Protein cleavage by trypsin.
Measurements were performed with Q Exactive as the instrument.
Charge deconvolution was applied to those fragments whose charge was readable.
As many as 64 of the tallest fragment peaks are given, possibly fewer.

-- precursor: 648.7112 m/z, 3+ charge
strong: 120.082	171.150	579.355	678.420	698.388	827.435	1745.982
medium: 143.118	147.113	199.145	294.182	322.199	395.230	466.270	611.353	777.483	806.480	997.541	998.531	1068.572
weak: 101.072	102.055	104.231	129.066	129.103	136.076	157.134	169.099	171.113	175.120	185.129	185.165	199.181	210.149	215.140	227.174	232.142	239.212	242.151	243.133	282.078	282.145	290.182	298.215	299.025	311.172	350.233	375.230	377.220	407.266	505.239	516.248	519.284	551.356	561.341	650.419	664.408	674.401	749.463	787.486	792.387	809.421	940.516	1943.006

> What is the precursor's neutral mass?
That works out to 1943.112 Da: (m/z − 1.00728) × 3.

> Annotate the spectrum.
y_1 +K at 147.113, y_2 +F at 294.182, y_3 +L at 407.266, y_5 +GF at 611.353, y_6 +S at 698.388, y_7 +E at 827.435, y_8 +L at 940.516, y_9 +G at 997.541, y_10 +A at 1068.572, y_17 at 1745.982, b_2 +VV at 199.145, b_7 at 664.408, b_8 +L at 777.483, y_1-H2O at 129.103, y_7-H2O at 809.421, a_2 at 171.150, internal AG-CO at 101.072, internal AG at 129.066, internal VA-CO at 143.118, internal IA-CO at 157.134, internal VA at 171.113, internal IA at 185.129, internal LE-CO at 215.140, internal AGL at 242.151, internal LE at 243.133, internal PPS at 282.145, internal IAL at 298.215, internal PPSI at 395.230, internal PPSIA at 466.270, internal PPSIAL at 579.355, immonium E at 102.055, immonium F at 120.082

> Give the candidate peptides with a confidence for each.
VVPPSIALVAGLESGFLFK (high, 99%)